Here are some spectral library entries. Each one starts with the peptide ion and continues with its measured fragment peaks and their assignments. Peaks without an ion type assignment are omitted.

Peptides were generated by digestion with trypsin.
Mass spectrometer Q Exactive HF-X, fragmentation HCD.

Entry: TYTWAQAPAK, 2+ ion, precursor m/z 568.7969
-----
101.073(14) immonium Q
129.104(69) y1-H2O
130.088(22) y1-NH3
136.077(22) immonium Y
147.115(50) y1
159.094(7) immonium W
237.126(100) a2
265.121(24) b2
315.206(34) y3
366.171(6) b3
386.246(13) y4
559.793(8) prec-H2O^2
585.342(37) y6
771.423(26) y7
872.473(39) y8
-----
Posterior probability: 99%

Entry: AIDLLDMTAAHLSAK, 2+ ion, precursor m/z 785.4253
-----
110.073(69) immonium H
147.115(8) y1
157.135(39) a2
185.130(21) b2
201.126(13) y2-NH3
300.159(100) b3
305.186(15) y3
342.208(15) internal-IDL
385.249(18) a4
413.246(41) b4
418.270(10) y4
498.335(5) a5
526.326(6) b5
555.330(15) y5
579.311(6) y11^2
613.361(63) a6
626.368(15) y6
635.851(6) y12^2
641.359(6) b6
693.370(10) y13^2
697.409(16) y7
798.456(27) y8
929.497(23) y9
1026.517(5) y10-H2O
1044.526(71) y10
1157.612(40) y11
1270.694(6) y12
1385.716(17) y13
-----
Posterior probability: 90%

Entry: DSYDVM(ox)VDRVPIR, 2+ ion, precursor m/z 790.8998
-----
136.077(3) immonium Y
175.121(9) y1
368.233(1) y3-NH3
385.261(3) y3
481.163(3) b4
484.329(2) y4
518.822(7) y9-CH4SO^2
550.824(9) y9^2
580.234(1) b5
640.434(4) y5
701.386(6) y12-CH4SO^2
733.386(9) y12^2
758.901(100) prec-CH4SO^2
781.897(6) prec-H2O^2
782.392(7) prec-NH3^2
984.539(1) y8-NH3
1342.687(1) b12-CH4SO
-----
Posterior probability: 99%

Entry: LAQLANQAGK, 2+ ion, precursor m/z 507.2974
-----
101.073(52) immonium Q
129.104(22) y1-H2O
130.088(30) y1-NH3
147.114(12) y1
157.135(100) a2
185.131(64) b2
204.137(19) y2
275.175(19) y3
285.195(5) a3
296.164(3) b3-NH3
313.191(47) b3
314.150(5) internal-ANQ
386.209(4) y4-NH3
403.236(8) y4
415.235(7) y8^2
426.275(3) b4
427.234(5) internal-QLAN
500.251(5) y5-NH3
517.279(25) y5
571.289(4) y6-NH3
588.317(72) y6
701.402(68) y7
829.460(40) y8
900.502(22) y9
-----
Posterior probability: 99%